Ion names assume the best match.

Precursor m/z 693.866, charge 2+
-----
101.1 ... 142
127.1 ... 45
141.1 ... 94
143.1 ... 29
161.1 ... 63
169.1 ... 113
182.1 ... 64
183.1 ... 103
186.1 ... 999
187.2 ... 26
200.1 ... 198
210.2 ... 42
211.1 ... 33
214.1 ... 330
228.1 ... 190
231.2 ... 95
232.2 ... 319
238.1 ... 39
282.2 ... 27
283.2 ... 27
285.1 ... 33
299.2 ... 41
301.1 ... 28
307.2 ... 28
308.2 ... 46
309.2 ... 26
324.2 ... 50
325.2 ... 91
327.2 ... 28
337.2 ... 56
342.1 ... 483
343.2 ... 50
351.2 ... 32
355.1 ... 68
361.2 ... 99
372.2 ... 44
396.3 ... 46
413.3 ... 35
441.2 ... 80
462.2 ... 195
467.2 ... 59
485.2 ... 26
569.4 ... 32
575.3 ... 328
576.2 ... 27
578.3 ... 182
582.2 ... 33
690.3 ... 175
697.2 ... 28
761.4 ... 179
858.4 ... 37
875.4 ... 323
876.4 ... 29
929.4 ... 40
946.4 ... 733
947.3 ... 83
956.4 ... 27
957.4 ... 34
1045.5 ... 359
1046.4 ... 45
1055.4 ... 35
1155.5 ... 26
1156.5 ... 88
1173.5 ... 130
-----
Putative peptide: none found

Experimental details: Derived from Salmonella phage SPN3US. Sample conditions: material: cells; medium: M9CA medium with glucose. Enzyme: trypsin. The mass spectrometer was Orbitrap Fusion Lumos. Low-resolution MS/MS; allow 0.5 m/z on fragment masses.